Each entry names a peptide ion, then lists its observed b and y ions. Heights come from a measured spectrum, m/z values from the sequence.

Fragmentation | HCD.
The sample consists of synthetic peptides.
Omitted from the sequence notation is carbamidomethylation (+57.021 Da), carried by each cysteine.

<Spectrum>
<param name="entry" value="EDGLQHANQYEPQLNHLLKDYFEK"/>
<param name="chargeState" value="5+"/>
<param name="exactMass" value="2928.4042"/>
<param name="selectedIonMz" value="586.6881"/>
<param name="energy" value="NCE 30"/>
<peaks>
<ion MZ="147.11" i="10" label="y1"/>
<ion MZ="245.08" i="2" label="b2"/>
<ion MZ="276.16" i="8" label="y2"/>
<ion MZ="351.16" i="14" label="y5^2+"/>
<ion MZ="415.18" i="2" label="b4"/>
<ion MZ="423.22" i="6" label="y3"/>
<ion MZ="497.22" i="8" label="b9^2+"/>
<ion MZ="548.96" i="69" label="y13^3+"/>
<ion MZ="578.75" i="2" label="b10^2+"/>
<ion MZ="586.29" i="53" label="y4"/>
<ion MZ="596.82" i="5" label="y9^2+"/>
<ion MZ="653.84" i="13" label="y10^2+"/>
<ion MZ="701.31" i="10" label="y5"/>
<ion MZ="710.39" i="25" label="y11^2+"/>
<ion MZ="774.41" i="12" label="y12^2+"/>
<ion MZ="822.94" i="100" label="y13^2+"/>
<ion MZ="829.41" i="10" label="y6"/>
<ion MZ="865.38" i="3" label="b8"/>
<ion MZ="887.46" i="2" label="y14^2+"/>
<ion MZ="942.49" i="12" label="y7"/>
<ion MZ="968.99" i="2" label="y15^2+"/>
<ion MZ="993.44" i="3" label="b9"/>
<ion MZ="994.47" i="2" label="b17^2+"/>
<ion MZ="1055.58" i="7" label="y8"/>
</peaks>
</Spectrum>

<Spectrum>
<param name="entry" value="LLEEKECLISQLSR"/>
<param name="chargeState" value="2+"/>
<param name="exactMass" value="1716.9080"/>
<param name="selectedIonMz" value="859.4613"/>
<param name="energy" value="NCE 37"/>
<peaks>
<ion MZ="175.12" i="33" label="y1"/>
<ion MZ="227.18" i="44" label="b2"/>
<ion MZ="262.15" i="17" label="y2"/>
<ion MZ="356.22" i="14" label="b3"/>
<ion MZ="375.24" i="6" label="y3"/>
<ion MZ="485.26" i="4" label="b4"/>
<ion MZ="503.29" i="13" label="y4"/>
<ion MZ="590.33" i="64" label="y5"/>
<ion MZ="617.33" i="17" label="y10^2+"/>
<ion MZ="681.86" i="8" label="y11^2+"/>
<ion MZ="703.41" i="47" label="y6"/>
<ion MZ="742.40" i="9" label="b6"/>
<ion MZ="746.38" i="4" label="y12^2+"/>
<ion MZ="802.92" i="6" label="y13^2+"/>
<ion MZ="816.49" i="37" label="y7"/>
<ion MZ="902.43" i="4" label="b7"/>
<ion MZ="976.52" i="82" label="y8"/>
<ion MZ="1105.57" i="100" label="y9"/>
<ion MZ="1233.66" i="38" label="y10"/>
<ion MZ="1362.70" i="21" label="y11"/>
<ion MZ="1491.75" i="10" label="y12"/>
</peaks>
</Spectrum>

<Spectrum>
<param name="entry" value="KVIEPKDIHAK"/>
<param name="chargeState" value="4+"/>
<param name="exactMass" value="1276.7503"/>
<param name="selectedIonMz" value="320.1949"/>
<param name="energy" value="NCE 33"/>
<peaks>
<ion MZ="147.11" i="100" label="y1"/>
<ion MZ="178.11" i="21" label="y3^2+"/>
<ion MZ="195.11" i="22" label="y5^3+"/>
<ion MZ="218.15" i="64" label="y2"/>
<ion MZ="228.17" i="16" label="b2"/>
<ion MZ="234.65" i="16" label="y4^2+"/>
<ion MZ="270.16" i="22" label="y7^3+"/>
<ion MZ="341.25" i="9" label="b3"/>
<ion MZ="355.21" i="74" label="y3"/>
<ion MZ="356.21" i="23" label="y6^2+"/>
<ion MZ="404.74" i="22" label="y7^2+"/>
<ion MZ="468.29" i="27" label="y4"/>
<ion MZ="583.32" i="78" label="y5"/>
<ion MZ="711.41" i="27" label="y6"/>
<ion MZ="808.47" i="19" label="y7"/>
</peaks>
</Spectrum>

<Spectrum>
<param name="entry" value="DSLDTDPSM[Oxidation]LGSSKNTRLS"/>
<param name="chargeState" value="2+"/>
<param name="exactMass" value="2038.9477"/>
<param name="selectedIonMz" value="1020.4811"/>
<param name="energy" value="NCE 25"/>
<peaks>
<ion MZ="203.07" i="2" label="b2"/>
<ion MZ="316.15" i="2" label="b3"/>
<ion MZ="375.24" i="2" label="y3"/>
<ion MZ="431.18" i="7" label="b4"/>
<ion MZ="476.28" i="2" label="y4"/>
<ion MZ="532.22" i="4" label="b5"/>
<ion MZ="590.33" i="6" label="y5"/>
<ion MZ="647.25" i="12" label="b6"/>
<ion MZ="648.83" i="1" label="y12^2+"/>
<ion MZ="697.36" i="100" label="y13^2+"/>
<ion MZ="718.42" i="2" label="y6"/>
<ion MZ="744.30" i="1" label="b7"/>
<ion MZ="754.87" i="5" label="y14^2+"/>
<ion MZ="805.40" i="25" label="y15^2+"/>
<ion MZ="862.91" i="7" label="y16^2+"/>
<ion MZ="892.48" i="3" label="y8"/>
<ion MZ="911.42" i="5" label="b17^2+"/>
<ion MZ="919.45" i="5" label="y17^2+"/>
<ion MZ="949.51" i="11" label="y9"/>
<ion MZ="962.97" i="17" label="y18^2+"/>
<ion MZ="967.96" i="8" label="b18^2+"/>
<ion MZ="978.37" i="2" label="b9"/>
<ion MZ="1062.59" i="5" label="y10"/>
<ion MZ="1091.46" i="2" label="b10"/>
<ion MZ="1296.66" i="1" label="y12"/>
<ion MZ="1393.71" i="11" label="y13"/>
</peaks>
</Spectrum>

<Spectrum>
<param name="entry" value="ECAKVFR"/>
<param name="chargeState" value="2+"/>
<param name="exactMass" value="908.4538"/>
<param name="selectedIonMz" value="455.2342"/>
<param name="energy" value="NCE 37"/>
<peaks>
<ion MZ="175.12" i="100" label="y1"/>
<ion MZ="275.18" i="10" label="y4^2+"/>
<ion MZ="290.08" i="15" label="b2"/>
<ion MZ="310.70" i="6" label="y5^2+"/>
<ion MZ="322.19" i="53" label="y2"/>
<ion MZ="390.71" i="18" label="y6^2+"/>
<ion MZ="421.26" i="90" label="y3"/>
<ion MZ="549.35" i="58" label="y4"/>
<ion MZ="620.39" i="80" label="y5"/>
<ion MZ="780.42" i="5" label="y6"/>
</peaks>
</Spectrum>

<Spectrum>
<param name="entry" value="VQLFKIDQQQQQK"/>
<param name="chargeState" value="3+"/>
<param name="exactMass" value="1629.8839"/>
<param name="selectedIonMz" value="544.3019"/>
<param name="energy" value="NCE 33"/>
<peaks>
<ion MZ="147.11" i="36" label="y1"/>
<ion MZ="228.13" i="92" label="b2"/>
<ion MZ="275.17" i="23" label="y2"/>
<ion MZ="341.22" i="6" label="b3"/>
<ion MZ="403.23" i="15" label="y3"/>
<ion MZ="531.29" i="18" label="y4"/>
<ion MZ="572.31" i="60" label="y9^2+"/>
<ion MZ="645.84" i="65" label="y10^2+"/>
<ion MZ="659.35" i="19" label="y5"/>
<ion MZ="702.39" i="100" label="y11^2+"/>
<ion MZ="766.41" i="14" label="y12^2+"/>
<ion MZ="787.41" i="27" label="y6"/>
<ion MZ="902.43" i="77" label="y7"/>
<ion MZ="1015.52" i="74" label="y8"/>
<ion MZ="1143.61" i="19" label="y9"/>
</peaks>
</Spectrum>

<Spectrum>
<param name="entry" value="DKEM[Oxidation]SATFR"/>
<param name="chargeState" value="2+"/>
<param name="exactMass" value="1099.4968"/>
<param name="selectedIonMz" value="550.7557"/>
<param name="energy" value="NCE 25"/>
<peaks>
<ion MZ="175.12" i="20" label="y1"/>
<ion MZ="244.13" i="45" label="b2"/>
<ion MZ="322.19" i="8" label="y2"/>
<ion MZ="373.17" i="30" label="b3"/>
<ion MZ="423.24" i="17" label="y3"/>
<ion MZ="493.24" i="83" label="y8^2+"/>
<ion MZ="494.27" i="14" label="y4"/>
<ion MZ="520.21" i="12" label="b4"/>
<ion MZ="581.30" i="36" label="y5"/>
<ion MZ="678.28" i="10" label="b6"/>
<ion MZ="728.34" i="51" label="y6"/>
<ion MZ="857.38" i="100" label="y7"/>
</peaks>
</Spectrum>

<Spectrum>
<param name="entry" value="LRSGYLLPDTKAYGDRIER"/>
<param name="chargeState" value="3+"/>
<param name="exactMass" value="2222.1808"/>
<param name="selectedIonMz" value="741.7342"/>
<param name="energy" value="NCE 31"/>
<peaks>
<ion MZ="175.12" i="41" label="y1"/>
<ion MZ="270.19" i="9" label="b2"/>
<ion MZ="287.18" i="51" label="y4^2+"/>
<ion MZ="304.16" i="2" label="y2"/>
<ion MZ="344.69" i="1" label="y5^2+"/>
<ion MZ="357.22" i="2" label="b3"/>
<ion MZ="417.25" i="4" label="y3"/>
<ion MZ="454.73" i="4" label="y7^2+"/>
<ion MZ="490.25" i="5" label="y8^2+"/>
<ion MZ="554.30" i="4" label="y9^2+"/>
<ion MZ="573.35" i="6" label="y4"/>
<ion MZ="577.31" i="5" label="b5"/>
<ion MZ="604.82" i="100" label="y10^2+"/>
<ion MZ="658.37" i="8" label="b12^2+"/>
<ion MZ="690.39" i="14" label="b6"/>
<ion MZ="710.86" i="27" label="y12^2+"/>
<ion MZ="739.90" i="3" label="b13^2+"/>
<ion MZ="745.40" i="3" label="y6"/>
<ion MZ="767.40" i="12" label="y13^2+"/>
<ion MZ="768.41" i="2" label="b14^2+"/>
<ion MZ="803.48" i="28" label="b7"/>
<ion MZ="823.95" i="8" label="y14^2+"/>
<ion MZ="825.93" i="5" label="b15^2+"/>
<ion MZ="903.98" i="3" label="b16^2+"/>
<ion MZ="905.48" i="2" label="y15^2+"/>
<ion MZ="908.46" i="3" label="y7"/>
<ion MZ="933.99" i="9" label="y16^2+"/>
<ion MZ="960.52" i="2" label="b17^2+"/>
<ion MZ="977.51" i="28" label="y17^2+"/>
<ion MZ="979.50" i="4" label="y8"/>
<ion MZ="1015.56" i="39" label="b9"/>
<ion MZ="1025.04" i="22" label="b18^2+"/>
<ion MZ="1116.60" i="4" label="b10"/>
<ion MZ="1420.72" i="2" label="y12"/>
<ion MZ="1650.85" i="5" label="b15"/>
</peaks>
</Spectrum>

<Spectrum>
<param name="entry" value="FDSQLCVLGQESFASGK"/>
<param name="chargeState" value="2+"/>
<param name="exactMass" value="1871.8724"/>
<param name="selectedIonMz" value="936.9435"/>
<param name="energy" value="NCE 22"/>
<peaks>
<ion MZ="204.13" i="9" label="y2"/>
<ion MZ="263.10" i="4" label="b2"/>
<ion MZ="291.17" i="20" label="y3"/>
<ion MZ="350.13" i="3" label="b3"/>
<ion MZ="362.20" i="17" label="y4"/>
<ion MZ="478.19" i="13" label="b4"/>
<ion MZ="509.27" i="9" label="y5"/>
<ion MZ="591.28" i="21" label="b5"/>
<ion MZ="596.30" i="11" label="y6"/>
<ion MZ="698.35" i="4" label="y13^2+"/>
<ion MZ="725.35" i="11" label="y7"/>
<ion MZ="751.31" i="11" label="b6"/>
<ion MZ="762.38" i="8" label="y14^2+"/>
<ion MZ="805.90" i="24" label="y15^2+"/>
<ion MZ="850.38" i="25" label="b7"/>
<ion MZ="853.41" i="14" label="y8"/>
<ion MZ="910.43" i="100" label="y9"/>
<ion MZ="963.46" i="26" label="b8"/>
<ion MZ="1020.48" i="5" label="b9"/>
<ion MZ="1023.51" i="79" label="y10"/>
<ion MZ="1122.58" i="34" label="y11"/>
<ion MZ="1148.54" i="6" label="b10"/>
<ion MZ="1277.58" i="5" label="b11"/>
<ion MZ="1282.61" i="59" label="y12"/>
<ion MZ="1364.62" i="4" label="b12"/>
<ion MZ="1395.69" i="29" label="y13"/>
<ion MZ="1511.68" i="4" label="b13"/>
<ion MZ="1582.72" i="7" label="b14"/>
<ion MZ="1669.75" i="6" label="b15"/>
</peaks>
</Spectrum>